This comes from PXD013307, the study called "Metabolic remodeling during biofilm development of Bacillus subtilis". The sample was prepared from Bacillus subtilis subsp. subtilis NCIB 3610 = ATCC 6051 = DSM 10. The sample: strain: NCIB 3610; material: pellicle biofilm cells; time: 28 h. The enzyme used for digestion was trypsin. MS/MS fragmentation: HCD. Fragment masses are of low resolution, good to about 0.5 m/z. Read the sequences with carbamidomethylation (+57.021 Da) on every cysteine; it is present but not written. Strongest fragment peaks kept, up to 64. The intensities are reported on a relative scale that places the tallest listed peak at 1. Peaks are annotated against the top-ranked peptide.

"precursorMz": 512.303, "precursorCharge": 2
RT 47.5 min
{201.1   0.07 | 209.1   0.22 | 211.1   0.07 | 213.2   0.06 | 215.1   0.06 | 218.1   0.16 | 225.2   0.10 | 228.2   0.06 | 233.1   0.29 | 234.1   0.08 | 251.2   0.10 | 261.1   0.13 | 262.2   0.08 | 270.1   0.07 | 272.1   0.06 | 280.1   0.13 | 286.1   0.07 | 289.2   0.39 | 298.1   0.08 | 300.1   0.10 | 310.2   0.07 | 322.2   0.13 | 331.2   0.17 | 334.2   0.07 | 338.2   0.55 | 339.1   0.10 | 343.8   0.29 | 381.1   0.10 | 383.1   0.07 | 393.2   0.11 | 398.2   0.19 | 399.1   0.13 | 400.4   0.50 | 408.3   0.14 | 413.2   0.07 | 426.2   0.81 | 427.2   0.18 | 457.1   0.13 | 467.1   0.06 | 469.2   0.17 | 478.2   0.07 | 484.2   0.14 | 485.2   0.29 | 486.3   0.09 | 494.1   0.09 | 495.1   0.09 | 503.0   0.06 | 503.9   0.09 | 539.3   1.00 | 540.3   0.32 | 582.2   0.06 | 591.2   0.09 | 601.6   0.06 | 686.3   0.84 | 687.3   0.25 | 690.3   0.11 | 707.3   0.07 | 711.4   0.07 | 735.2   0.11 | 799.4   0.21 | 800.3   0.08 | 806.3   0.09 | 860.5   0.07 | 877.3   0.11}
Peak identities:
- y(2)-NH3, 201.1
- y(2), 218.1
- b(2), 225.2
- y(5)^2, 270.1
- y(3)-NH3, 272.1
- y(3), 289.2
- a(3), 310.2
- b(3), 338.2
- y(6)^2, 343.8
- y(7)^2, 400.4
- y(4), 426.2
- y(4) iso1, 427.2
- b(4)-H2O, 467.1
- b(4), 485.2
- b(4) iso1, 486.3
- y(5), 539.3
- y(5) iso1, 540.3
- y(6), 686.3
- y(6) iso1, 687.3
- y(7), 799.4
- y(7) iso1, 800.3
- b(7), 806.3
- b(8)-NH3, 860.5
- b(8), 877.3
Best match: [Gln->pyro-Glu]-QILFIHAAK
Chance of being right: 0.99
Elemental formula: C50H78N12O11; Monoisotopic mass: 1022.5913 Da; Cleavages seen: 7 of 8; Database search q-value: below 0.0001; Source protein: Flavohemoprotein (hmp, P49852)